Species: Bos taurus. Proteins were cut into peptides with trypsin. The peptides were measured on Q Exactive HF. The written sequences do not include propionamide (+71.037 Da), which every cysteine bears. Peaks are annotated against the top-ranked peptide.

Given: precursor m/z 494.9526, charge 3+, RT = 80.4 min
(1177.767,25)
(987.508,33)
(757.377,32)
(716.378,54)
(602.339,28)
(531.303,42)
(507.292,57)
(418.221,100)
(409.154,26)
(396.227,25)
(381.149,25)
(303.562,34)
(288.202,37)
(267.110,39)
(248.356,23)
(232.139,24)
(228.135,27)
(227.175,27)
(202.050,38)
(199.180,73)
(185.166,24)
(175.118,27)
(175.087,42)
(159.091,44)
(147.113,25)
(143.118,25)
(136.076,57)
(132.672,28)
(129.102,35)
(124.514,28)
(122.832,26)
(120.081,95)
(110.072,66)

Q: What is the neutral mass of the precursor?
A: The m/z less the proton mass (1.00728), all multiplied by 3, is 1481.836 Da.

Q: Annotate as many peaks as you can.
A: 175.118 = y1 +R | 232.139 = y2 +G | 418.221 = y3 +W | 531.303 = y4 +L | 602.339 = y5 +A | 716.378 = y6 +N | 987.508 = y9 +DGV | 227.175 = b2 +LL | 199.180 = a2 | 159.091 = imm(W)

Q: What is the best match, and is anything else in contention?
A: LLVAVDGVNALWGR
Match probability: 99%

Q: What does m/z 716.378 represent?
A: For m/z 716.378, the assignment is y6: the last 6 residues (NALWGR), charge 1+.

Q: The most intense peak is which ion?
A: At m/z 418.221 the ion is y3, which denotes the last 3 residues (WGR), charge 1+.

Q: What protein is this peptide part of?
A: Small ribosomal subunit protein mS29 (DAP3, P82922), residues 257 to 270.